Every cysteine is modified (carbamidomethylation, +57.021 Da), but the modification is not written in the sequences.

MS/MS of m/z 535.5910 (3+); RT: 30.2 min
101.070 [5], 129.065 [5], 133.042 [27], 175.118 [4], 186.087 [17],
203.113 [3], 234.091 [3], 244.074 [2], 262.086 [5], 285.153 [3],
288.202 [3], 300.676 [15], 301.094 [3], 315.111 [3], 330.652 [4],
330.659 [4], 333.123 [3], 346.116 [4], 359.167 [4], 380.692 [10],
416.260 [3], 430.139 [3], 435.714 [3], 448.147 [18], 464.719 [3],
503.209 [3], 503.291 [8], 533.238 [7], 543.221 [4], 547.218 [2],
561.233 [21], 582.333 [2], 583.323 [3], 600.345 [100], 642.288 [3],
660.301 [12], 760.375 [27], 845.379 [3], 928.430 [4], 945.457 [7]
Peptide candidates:
  CTADIVGQCPSQLR | confident
Formula: C64H109N21O23S2; Monoisotopic mass: 1603.7447 Da; Mass error: +4.1 ppm; Explained intensity: 92%; Bond coverage: 11 of 13; Order not shown by the fragments: C1-T2, G7-Q8
Marked peaks: 175.118 y(1) +R | 288.202 y(2) +L | 416.260 y(3) +Q | 503.291 y(4) +S | 600.345 y(5) +P | 300.676 y(5)^2 | 760.375 y(6) +C | 380.692 y(6)^2 | 945.457 y(8) +GQ | 262.086 b(2) +CT | 333.123 b(3) +A | 448.147 b(4) +D | 561.233 b(5) +I | 660.301 b(6) +V | 845.379 b(8) +GQ | 582.333 y(5)-H2O | 583.323 y(5)-NH3 | 435.714 y(7)-H2O^2 | 928.430 y(8)-NH3 | 464.719 y(8)-NH3^2 | 244.074 b(2)-H2O | 315.111 b(3)-H2O | 430.139 b(4)-H2O | 543.221 b(5)-H2O | 642.288 b(6)-H2O | 133.042 a(1) | 234.091 a(2) | 533.238 a(5) | 186.087 internal-GQ | 285.153 internal-VGQ | 346.116 internal-GQC | 101.070 Imm-Q

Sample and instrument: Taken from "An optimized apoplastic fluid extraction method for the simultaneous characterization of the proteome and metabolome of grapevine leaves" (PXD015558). The analysed material came from Vitis vinifera. The study optimises a vacuum-infiltration-centrifugation method to extract apoplastic fluid from grapevine leaves for simultaneous proteome and metabolome profiling. Two cultivars, Trincadeira and Regent, were sampled from clonal plants. Proteins were fractionated by 1D gel and digested in-gel. The protein sample was treated with trypsin for digestion. The peptides were measured on TripleTOF 6600.